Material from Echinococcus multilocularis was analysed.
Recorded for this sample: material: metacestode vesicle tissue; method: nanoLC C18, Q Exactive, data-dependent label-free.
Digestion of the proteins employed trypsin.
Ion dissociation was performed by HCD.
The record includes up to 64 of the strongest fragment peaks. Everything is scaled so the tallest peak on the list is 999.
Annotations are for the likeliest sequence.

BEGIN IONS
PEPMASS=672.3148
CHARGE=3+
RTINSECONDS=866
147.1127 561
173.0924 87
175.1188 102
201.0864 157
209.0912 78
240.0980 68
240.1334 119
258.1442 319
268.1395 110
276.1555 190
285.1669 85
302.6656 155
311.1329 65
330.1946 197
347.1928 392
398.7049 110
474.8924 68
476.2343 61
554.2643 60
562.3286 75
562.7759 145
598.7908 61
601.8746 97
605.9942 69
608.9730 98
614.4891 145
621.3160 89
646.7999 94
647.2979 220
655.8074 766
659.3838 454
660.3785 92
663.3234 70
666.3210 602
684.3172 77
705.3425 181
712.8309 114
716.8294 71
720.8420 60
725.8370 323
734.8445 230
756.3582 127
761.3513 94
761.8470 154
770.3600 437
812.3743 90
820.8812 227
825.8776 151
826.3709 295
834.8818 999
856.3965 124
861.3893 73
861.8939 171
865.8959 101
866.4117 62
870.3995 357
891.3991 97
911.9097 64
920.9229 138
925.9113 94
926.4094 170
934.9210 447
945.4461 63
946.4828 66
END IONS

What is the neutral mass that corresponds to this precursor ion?
Subtract 1.00728 from the m/z and multiply the result by 3: 2013.923 Da.

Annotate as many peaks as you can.
147.1127 [y1], 173.0924 [int. TA], 201.0864 [int. AE], 258.1442 [y2-H2O], 268.1395 [b2-NH3], 276.1555 [y2], 285.1669 [b2], 347.1928 [y3], 398.7049 [b6++], 476.2343 [y4], 554.2643 [b9-NH3++], 562.7759 [b9++], 646.7999 [b11-H2O++], 647.2979 [b11-NH3++], 655.8074 [b11++], 666.3210 [precursor-H2O+++], 684.3172 [b12++], 705.3425 [y7], 725.8370 [b13-H2O++], 734.8445 [b13++], 761.3513 [b14-H2O++], 761.8470 [b14-NH3++], 770.3600 [b14++], 825.8776 [b15-H2O++], 826.3709 [b15-NH3++], 834.8818 [b15++], 861.3893 [b16-H2O++], 861.8939 [b16-NH3++], 865.8959 [y16++], 870.3995 [b16++], 891.3991 [y9], 925.9113 [b17-H2O++], 926.4094 [b17-NH3++], 934.9210 [b17++]

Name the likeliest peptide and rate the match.
QRPREEQAEADGTAEAEK
Confidence in the match: 90%

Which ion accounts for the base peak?
The peak at m/z 834.8818 belongs to b15++, i.e. the first 15 residues (QRPREEQAEADGTAE), charge 2+.